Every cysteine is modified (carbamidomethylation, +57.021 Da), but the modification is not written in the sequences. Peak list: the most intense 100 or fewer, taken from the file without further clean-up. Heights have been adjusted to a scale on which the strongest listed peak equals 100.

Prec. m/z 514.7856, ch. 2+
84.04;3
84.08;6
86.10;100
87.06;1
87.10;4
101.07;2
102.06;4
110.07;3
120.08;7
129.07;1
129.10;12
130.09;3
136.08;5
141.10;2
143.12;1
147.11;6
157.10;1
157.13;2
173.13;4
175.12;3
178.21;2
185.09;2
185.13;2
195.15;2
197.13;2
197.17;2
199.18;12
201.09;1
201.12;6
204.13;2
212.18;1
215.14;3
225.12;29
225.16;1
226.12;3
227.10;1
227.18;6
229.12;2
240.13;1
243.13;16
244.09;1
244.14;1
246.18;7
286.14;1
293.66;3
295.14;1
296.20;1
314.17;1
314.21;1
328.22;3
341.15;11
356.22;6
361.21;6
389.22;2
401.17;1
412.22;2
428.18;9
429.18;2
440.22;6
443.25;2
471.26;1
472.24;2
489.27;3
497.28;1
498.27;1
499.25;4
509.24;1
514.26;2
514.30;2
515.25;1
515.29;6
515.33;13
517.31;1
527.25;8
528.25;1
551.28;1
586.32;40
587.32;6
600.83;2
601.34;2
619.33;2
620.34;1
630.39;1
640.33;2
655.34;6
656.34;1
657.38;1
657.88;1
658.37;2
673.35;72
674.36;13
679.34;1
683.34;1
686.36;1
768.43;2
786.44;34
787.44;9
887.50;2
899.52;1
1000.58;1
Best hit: (+42.01)-SIISPQDVK
Conf.: 99%
Monoisotopic mass: 1027.5550 Da
Precursor mass error: +1.6 ppm
Explained intensity: 80%
Backbone bonds with an ion: 8 of 8
Observed mass: 1027.557 Da
Annotation: 84.04 imm. Q-NH3, 84.08 imm. K-NH3, 86.10 imm. L/I, 87.10 imm. L/I isotope, 101.07 imm. Q, 102.06 a1, 129.10 y1-H2O, 130.09 y1-NH3, 147.11 y1, 157.10 int SP-CO, 173.13 int IS-CO, 185.09 int SP, 199.18 int II-CO, 201.12 int IS, 215.14 a2, 225.12 b2-H2O, 226.12 int PQ, 227.18 int II, 243.13 b2, 244.09 int QD, 244.14 b2 isotope, 246.18 y2, 293.66 y5++, 296.20 int IIS-H2O, 314.21 int IIS, 328.22 a3, 341.15 int PQD, 356.22 b3, 361.21 y3, 428.18 int SPQD, 429.18 int SPQD isotope, 440.22 int PQDV, 443.25 b4, 471.26 y4-H2O, 472.24 y4-NH3, 489.27 y4, 586.32 y5, 587.32 y5 isotope, 655.34 y6-H2O, 656.34 y6-H2O isotope, 673.35 y6, 674.36 y6 isotope, 768.43 y7-H2O, 786.44 y7, 787.44 y7 isotope, 899.52 y8

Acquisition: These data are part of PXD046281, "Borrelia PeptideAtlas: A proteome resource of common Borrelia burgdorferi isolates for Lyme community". The sample was prepared from Borreliella burgdorferi. Sample conditions: run type: fraction series; strain: B31-5A4; extract: total proteome, high pH reversed-phase fractionation; fraction: fraction 10.